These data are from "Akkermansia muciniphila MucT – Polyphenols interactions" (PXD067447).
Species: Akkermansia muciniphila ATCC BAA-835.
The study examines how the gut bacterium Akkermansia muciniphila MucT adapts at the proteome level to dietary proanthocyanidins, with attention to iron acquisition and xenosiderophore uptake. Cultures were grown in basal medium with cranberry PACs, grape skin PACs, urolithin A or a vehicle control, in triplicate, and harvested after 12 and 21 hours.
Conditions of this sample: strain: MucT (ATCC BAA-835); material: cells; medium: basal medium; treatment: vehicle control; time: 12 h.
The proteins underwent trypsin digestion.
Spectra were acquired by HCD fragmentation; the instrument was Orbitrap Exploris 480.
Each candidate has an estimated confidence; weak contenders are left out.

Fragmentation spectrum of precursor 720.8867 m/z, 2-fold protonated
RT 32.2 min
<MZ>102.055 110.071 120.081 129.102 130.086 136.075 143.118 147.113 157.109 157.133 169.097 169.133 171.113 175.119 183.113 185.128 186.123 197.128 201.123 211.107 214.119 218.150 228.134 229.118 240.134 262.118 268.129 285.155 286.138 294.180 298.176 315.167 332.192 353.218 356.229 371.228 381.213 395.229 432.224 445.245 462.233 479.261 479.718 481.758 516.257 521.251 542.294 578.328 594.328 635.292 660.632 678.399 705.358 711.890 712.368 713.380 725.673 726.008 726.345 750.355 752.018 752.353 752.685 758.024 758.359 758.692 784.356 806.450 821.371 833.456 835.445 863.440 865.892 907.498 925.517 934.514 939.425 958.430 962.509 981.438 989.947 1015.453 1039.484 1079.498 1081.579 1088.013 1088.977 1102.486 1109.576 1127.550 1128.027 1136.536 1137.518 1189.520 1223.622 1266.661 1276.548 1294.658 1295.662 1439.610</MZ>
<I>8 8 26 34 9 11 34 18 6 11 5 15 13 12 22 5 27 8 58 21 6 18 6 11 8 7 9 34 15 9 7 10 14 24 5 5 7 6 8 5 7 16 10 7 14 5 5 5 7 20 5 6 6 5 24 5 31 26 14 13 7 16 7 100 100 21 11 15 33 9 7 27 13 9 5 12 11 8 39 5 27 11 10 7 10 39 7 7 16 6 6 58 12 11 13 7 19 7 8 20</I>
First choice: RPFDAYLVFNAK
Confidence: near certain, 99%
PTMs: none
Elemental formula: C69H101N17O17
Calculated mass: 1439.7561 Da
Taxon: Akkermansia muciniphila
Neutral mass: 1439.759 Da
Annotated peaks:
147.11 → y1
218.15 → y2
332.19 → y3
479.26 → y4
578.33 → y5
925.52 → y8
516.26 → b4
750.36 → b6
863.44 → b7
432.22 → b7++
962.51 → b8
481.76 → b8++
1109.58 → b9
1223.62 → b10
1294.66 → b11
129.10 → y1-H2O
130.09 → y1-NH3
201.12 → y2-NH3
315.17 → y3-NH3
462.23 → y4-NH3
1266.66 → y11-H2O
835.45 → a7
934.51 → a8
1081.58 → a9
712.37 → precursor-NH3++
120.08 → imm. F
136.08 → imm. Y
1295.66 → b11 isotope
Apparently also in the isolation window: EVGINVPPVTFYKYSSSGHWNNTMR (4+, m/z 721.60): y1 175.12, b2 229.12, b3 286.14, y4 521.25, y5 635.29, y6 821.37, y7 958.43, y8 1015.45, y9 1102.49, y10 1189.52, y11 1276.55, y12 1439.61